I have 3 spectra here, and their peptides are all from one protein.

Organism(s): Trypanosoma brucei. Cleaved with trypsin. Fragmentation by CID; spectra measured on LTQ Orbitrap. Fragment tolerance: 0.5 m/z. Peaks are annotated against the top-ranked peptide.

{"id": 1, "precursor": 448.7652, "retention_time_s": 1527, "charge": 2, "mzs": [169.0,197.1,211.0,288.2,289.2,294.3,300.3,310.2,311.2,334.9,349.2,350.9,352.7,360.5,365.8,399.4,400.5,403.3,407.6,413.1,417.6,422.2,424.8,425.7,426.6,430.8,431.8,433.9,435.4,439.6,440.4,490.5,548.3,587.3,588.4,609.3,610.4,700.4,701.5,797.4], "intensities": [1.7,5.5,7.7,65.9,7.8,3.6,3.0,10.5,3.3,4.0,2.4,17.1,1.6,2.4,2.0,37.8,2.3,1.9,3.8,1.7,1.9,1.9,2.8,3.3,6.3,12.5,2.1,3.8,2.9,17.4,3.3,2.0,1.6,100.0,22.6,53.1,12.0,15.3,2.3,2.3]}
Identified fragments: b2 (197.1) | y2 (288.2) | y5++ (294.3) | b3 (310.2) | y6++ (350.9) | y7++ (399.4) | y3 (403.3) | p-H2O++ (439.6) | y5 (587.3) | y5 13C (588.4) | b6 (609.3) | b6 13C (610.4) | y6 (700.4) | y6 13C (701.5) | y7 (797.4)
Candidate: VPIPSDLR (almost certain)

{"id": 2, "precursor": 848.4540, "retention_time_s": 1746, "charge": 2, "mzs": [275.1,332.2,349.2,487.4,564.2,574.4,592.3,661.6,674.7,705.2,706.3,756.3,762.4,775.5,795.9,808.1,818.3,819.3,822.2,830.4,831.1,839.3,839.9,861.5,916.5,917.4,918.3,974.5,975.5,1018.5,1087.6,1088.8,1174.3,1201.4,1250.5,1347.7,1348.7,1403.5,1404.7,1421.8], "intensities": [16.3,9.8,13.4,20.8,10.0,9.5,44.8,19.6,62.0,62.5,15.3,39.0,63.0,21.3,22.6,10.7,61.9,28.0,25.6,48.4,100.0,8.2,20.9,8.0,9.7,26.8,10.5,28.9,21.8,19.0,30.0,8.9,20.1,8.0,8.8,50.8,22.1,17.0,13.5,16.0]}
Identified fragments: y2 (275.1) | b3-NH3 (332.2) | b3 (349.2) | y4 (487.4) | y5 (574.4) | b5-NH3 (592.3) | y6 (661.6) | y12++ (674.7) | b6-NH3 (705.2) | b6-NH3 13C (706.3) | y13++ (756.3) | y7 (762.4) | b14++ or y14-H2O++ (775.5) | p-H2O++ (839.3) | y8 (861.5) | b8-H2O (916.5) | b8-NH3 (917.4) | b8-NH3 13C (918.3) | y9 (974.5) | y9 13C (975.5) | b9-NH3 (1018.5) | y10 (1087.6) | y10 13C (1088.8) | y11 (1250.5) | y12 (1347.7) | y12 13C (1348.7) | b13 (1421.8)
Candidate: QGYPYLIVTSSPDKK (almost certain)

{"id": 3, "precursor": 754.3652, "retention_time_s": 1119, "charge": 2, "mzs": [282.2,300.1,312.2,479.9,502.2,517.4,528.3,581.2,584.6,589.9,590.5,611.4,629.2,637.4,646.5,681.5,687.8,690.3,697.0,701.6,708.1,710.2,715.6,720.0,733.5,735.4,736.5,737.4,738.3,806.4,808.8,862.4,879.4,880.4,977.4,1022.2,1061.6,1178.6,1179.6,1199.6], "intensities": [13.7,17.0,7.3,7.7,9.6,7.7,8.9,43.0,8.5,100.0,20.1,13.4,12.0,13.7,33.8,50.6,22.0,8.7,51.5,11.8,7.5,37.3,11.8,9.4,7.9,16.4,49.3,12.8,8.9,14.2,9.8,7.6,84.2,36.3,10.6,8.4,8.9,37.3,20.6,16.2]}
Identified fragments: b3-H2O (312.2) | y10++ (589.9) | b6-H2O (611.4) | b6 (629.2) | y11-H2O++ (637.4) | y11++ (646.5) | y5 or b12++ (681.5) | y12++ (697.0) | b7-H2O (708.1) | y7-NH3 (862.4) | y7 (879.4) | y7 13C (880.4) | y8-NH3 (977.4) | b10 (1061.6) | y10 (1178.6) | y10 13C (1179.6)
Candidate: DTLPSDPTPHHYK (almost certain)

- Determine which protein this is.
  Aminopeptidase (Tb11.02.1070, Q386F5).

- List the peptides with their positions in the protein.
  DTLPSDPTPHHYK (7-19), QGYPYLIVTSSPDKK (464-478), VPIPSDLR (694-701).

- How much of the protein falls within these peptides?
  4% coverage, from 36 of 871 residues.